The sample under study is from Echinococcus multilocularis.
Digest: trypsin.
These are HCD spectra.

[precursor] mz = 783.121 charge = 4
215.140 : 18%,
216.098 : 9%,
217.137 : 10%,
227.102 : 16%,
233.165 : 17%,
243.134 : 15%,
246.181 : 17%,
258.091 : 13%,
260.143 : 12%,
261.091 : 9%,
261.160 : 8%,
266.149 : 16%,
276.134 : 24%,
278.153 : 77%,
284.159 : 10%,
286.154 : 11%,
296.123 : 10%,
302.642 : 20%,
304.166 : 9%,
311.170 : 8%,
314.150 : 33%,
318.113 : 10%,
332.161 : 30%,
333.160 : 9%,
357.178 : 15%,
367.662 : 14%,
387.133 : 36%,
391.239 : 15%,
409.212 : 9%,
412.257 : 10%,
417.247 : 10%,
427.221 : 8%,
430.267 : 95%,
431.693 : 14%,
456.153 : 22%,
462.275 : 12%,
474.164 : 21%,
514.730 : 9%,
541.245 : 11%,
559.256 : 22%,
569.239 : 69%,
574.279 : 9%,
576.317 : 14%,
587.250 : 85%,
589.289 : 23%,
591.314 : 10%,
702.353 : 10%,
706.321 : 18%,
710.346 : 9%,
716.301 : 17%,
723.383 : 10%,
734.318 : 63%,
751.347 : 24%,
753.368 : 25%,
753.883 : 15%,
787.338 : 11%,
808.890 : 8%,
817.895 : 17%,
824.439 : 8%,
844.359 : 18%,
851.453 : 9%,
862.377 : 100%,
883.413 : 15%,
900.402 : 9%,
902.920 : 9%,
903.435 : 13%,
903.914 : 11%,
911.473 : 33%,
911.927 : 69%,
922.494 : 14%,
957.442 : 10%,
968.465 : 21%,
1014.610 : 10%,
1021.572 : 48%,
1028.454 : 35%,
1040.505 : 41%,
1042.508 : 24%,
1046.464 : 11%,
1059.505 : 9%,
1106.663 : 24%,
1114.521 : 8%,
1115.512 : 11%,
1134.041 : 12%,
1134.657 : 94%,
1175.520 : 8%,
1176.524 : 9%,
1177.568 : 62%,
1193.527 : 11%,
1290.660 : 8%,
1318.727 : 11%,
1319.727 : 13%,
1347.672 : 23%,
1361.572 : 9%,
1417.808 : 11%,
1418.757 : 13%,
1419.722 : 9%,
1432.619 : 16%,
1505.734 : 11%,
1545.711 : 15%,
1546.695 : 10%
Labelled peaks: 278.153 [y2 +MK]; 391.239 [y3 +I]; 462.275 [y4 +A]; 576.317 [y5 +N]; 723.383 [y6 +F]; 824.439 [y7 +T]; 911.473 [y8 +S]; 1040.505 [y9 +E]; 1177.568 [y10 +H]; 589.289 [y10++]; 1290.660 [y11 +I]; 1347.672 [y12 +G]; 1505.734 [y14 +SA]; 753.368 [y14++]; 817.895 [y15++ +E]; 883.413 [y16++ +M]; 911.927 [y17++ +G]; 968.465 [y18++ +L]; 1134.041 [y21++ +PSF]; 258.091 [b2 +C[Carbamidomethyl]P]; 387.133 [b3 +E]; 474.164 [b4 +S]; 587.250 [b5 +L]; 734.318 [b6 +F]; 862.377 [b7 +Q]; 1046.464 [b9 +PS]; 1193.527 [b10 +F]; 260.143 [y2-H2O]; 808.890 [y15-H2O++]; 902.920 [y17-H2O++]; 456.153 [b4-H2O]; 569.239 [b5-H2O]; 716.301 [b6-H2O]; 844.359 [b7-H2O]; 1028.454 [b9-H2O]; 1175.520 [b10-H2O]; 559.256 [a5]; 706.321 [a6]; 216.098 [int SAG]; 227.102 [int PE]; 233.165 [int LF-CO]; 261.091 [int ME]; 261.160 [int LF]; 276.134 [int FQ]; 314.150 [int PSF-H2O]; 318.113 [int GME]; 332.161 [int PSF]; 427.221 [int PESL]; 1176.524 [b10-H2O M+1]
Ranked matches:
- C[Carbamidomethyl]PESLFQPSFLGMESAGIHESTFNAIMK with an M+1 precursor (prob. 98%)
Modified residues: carbamidomethylation on C1; Chemical formula: C138H210N34O43S3; Monoisotopic mass: 3127.4453 Da; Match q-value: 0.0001; Order not fixed by the main ion series: C1-P2, P8-S9, S15-A16, M27-K28